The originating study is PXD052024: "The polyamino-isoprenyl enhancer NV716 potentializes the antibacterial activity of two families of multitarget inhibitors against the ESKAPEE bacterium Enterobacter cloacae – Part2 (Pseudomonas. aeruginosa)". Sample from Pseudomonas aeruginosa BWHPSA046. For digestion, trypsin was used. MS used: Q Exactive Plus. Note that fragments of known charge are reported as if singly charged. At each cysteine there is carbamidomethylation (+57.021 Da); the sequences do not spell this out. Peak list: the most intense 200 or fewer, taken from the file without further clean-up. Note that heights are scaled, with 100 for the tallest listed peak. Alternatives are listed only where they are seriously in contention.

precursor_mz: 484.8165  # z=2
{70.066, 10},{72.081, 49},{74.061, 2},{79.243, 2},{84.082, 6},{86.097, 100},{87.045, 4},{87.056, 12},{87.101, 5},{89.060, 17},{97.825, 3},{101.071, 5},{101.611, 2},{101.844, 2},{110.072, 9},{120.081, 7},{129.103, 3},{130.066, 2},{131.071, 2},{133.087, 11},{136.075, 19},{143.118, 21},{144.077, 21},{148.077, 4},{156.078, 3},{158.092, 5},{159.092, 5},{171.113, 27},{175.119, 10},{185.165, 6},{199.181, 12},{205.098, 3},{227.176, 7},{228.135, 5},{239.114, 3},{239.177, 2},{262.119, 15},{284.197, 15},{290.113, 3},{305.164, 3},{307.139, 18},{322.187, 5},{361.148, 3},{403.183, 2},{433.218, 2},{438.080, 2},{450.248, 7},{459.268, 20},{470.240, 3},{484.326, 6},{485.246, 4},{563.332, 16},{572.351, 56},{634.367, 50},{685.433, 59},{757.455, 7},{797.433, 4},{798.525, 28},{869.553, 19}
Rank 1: VAILLNLGR [0.99]
Modified residues: none; Chemical formula: C44H81N13O11; Theoretical neutral mass: 967.6179 Da; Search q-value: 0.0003; Measured neutral mass: 967.618 Da; Order not fixed by the main ion series: N6-G8
Explained peaks: 86.097 = imm L/I; 685.433 = y6; 572.351 = y5; 72.081 = imm V; 798.525 = y7; 171.113 = b2; 143.118 = a2; 459.268 = y4; 869.553 = y8; 284.197 = b3; 199.181 = int. IL-CO; 87.056 = imm N; 175.119 = y1; 227.176 = int. IL; 87.101 = imm L/I 13C; 158.092 = y1-NH3; 228.135 = int. LN